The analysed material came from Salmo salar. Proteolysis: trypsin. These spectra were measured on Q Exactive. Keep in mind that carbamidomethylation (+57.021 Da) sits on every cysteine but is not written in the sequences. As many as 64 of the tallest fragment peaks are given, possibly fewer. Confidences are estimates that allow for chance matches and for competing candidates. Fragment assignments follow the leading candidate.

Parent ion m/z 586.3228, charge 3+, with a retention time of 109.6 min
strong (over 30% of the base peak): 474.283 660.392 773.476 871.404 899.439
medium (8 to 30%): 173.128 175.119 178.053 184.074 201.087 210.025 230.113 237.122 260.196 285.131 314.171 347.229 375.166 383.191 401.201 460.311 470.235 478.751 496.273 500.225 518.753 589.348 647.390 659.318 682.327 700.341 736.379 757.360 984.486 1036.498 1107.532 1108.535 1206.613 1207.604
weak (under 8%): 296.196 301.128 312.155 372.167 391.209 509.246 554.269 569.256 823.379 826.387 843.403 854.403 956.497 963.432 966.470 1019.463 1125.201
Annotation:
y(2) +LK	260.196
y(3) +S	347.229
y(4) +L	460.311
y(5) +E	589.348
y(6) +A	660.392
y(7) +I	773.476
b(4)	500.225
b(6) +SL	700.341
b(7) +G	757.360
b(8) +N	871.404
b(9) +L	984.486
b(6)-H2O	682.327
b(9)-H2O	966.470
a(9)	956.497
int(AE)	201.087
int(IAE)	314.171
int(FHS)	372.167
int(AELS)	401.201
Likeliest peptide: SQFHSLGNLIAELSLK
Assignment confidence: 99%
Modified residues: none | Theoretical neutral mass: 1755.9519 Da | Error: -3.0 ppm